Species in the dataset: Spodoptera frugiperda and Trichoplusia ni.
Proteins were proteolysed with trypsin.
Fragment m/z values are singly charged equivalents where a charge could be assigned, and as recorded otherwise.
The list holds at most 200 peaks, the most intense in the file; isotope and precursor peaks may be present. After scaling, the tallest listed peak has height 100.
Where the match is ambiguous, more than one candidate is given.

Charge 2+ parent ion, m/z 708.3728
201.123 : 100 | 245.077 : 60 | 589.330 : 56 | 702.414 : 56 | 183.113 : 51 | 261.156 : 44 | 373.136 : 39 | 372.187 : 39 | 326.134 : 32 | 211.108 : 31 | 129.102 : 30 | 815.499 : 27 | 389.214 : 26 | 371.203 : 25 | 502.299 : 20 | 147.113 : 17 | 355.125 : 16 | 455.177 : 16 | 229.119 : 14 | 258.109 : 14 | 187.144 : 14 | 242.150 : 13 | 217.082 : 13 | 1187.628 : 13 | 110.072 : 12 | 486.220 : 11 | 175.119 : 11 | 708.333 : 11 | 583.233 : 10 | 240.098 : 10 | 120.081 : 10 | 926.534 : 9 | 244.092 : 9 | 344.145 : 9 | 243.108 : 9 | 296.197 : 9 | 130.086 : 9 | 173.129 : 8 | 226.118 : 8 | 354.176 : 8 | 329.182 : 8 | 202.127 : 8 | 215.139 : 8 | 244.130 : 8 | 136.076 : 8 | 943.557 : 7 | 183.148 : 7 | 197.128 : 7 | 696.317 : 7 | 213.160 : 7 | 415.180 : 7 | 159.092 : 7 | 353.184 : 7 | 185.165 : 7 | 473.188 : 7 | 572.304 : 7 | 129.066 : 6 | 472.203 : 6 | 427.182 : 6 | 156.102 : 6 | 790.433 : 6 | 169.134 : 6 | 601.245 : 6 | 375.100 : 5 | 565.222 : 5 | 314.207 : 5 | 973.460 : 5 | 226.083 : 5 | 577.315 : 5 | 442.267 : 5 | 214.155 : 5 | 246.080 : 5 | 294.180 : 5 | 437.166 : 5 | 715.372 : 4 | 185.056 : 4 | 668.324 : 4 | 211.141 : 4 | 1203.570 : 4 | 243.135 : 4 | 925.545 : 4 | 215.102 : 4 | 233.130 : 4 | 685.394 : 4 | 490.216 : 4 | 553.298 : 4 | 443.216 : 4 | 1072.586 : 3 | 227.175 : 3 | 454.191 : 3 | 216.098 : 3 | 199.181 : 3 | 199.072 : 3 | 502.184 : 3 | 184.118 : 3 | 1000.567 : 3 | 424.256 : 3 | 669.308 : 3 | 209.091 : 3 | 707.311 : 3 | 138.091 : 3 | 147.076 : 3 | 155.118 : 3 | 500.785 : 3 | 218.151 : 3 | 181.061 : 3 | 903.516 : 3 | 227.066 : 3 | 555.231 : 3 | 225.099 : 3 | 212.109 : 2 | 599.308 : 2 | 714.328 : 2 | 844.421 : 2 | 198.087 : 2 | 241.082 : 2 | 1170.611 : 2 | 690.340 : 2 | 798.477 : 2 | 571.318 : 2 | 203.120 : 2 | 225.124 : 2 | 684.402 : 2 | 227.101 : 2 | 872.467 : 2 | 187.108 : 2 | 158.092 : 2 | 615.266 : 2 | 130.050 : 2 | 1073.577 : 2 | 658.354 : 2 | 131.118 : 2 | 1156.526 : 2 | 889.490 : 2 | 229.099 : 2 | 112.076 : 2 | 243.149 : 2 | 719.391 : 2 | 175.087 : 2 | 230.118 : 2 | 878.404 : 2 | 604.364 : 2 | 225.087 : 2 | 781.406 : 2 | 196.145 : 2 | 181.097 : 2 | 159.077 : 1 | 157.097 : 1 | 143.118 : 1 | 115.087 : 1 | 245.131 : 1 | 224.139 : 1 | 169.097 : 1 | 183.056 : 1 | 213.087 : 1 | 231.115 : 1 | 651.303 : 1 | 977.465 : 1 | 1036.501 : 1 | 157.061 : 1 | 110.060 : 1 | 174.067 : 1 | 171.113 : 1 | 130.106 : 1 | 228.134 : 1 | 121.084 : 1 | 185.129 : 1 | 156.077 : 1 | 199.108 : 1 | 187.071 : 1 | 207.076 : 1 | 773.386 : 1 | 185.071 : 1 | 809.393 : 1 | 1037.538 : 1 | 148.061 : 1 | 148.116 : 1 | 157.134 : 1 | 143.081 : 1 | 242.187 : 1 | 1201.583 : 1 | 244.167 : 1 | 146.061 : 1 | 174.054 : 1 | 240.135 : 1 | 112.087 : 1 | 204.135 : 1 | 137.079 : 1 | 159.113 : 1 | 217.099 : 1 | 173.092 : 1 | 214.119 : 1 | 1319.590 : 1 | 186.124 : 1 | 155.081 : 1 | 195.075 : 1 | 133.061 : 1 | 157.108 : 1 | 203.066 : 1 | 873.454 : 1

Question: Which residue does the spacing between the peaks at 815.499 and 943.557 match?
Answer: Gap of 128.058 observed, consistent with residue mass 128.059 for glutamine (Q).

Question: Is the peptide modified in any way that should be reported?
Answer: No, nothing to report.

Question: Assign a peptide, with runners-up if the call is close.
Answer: EVDEQILSIQNK 99%

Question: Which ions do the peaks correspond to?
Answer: y1-H2O = 129.10, y1-NH3 = 130.09, y1-H2O M+1 = 130.11, y1 = 147.11, y1 M+1 = 148.12, int(VD-CO) = 187.11, int(IL-CO) = 199.18, a2 = 201.12, a2 M+1 = 202.13, b2-H2O = 211.11, b2-H2O M+1 = 212.11, int(QI-CO) = 214.16, int(VD) = 215.10, int(DE-CO) = 217.08, int(DE-H2O) = 227.07, int(IL) = 227.18, b2 = 229.12, int(EQ-H2O) = 240.10, int(QI) = 242.15, int(QN) = 243.11, y2-NH3 = 244.13, int(DE) = 245.08, y2-NH3 M+1 = 245.13, int(DE) M+1 = 246.08, int(EQ) = 258.11, y2 = 261.16, int(ILS-H2O) = 296.20, int(ILS) = 314.21, b3-H2O = 326.13, int(SIQ) = 329.18, b3 = 344.15, int(DEQ-H2O) = 355.13, y3-H2O = 371.20, y3-NH3 = 372.19, int(DEQ) = 373.14, y3 = 389.21, int(QILS) = 442.27, b4-H2O = 455.18, int(VDEQ) = 472.20, b4 = 473.19, int(DEQI) = 486.22, y4 = 502.30, y5-H2O = 571.32, y5-NH3 = 572.30, b5-H2O = 583.23, y5 = 589.33, b5 = 601.25, y6-H2O = 684.40, y6-NH3 = 685.39, b6-H2O = 696.32, y6 = 702.41, b6 = 714.33, y7-NH3 = 798.48, y7 = 815.50, y8-H2O = 925.55, y8-NH3 = 926.53, y8 = 943.56, y10-NH3 = 1170.61, y10 = 1187.63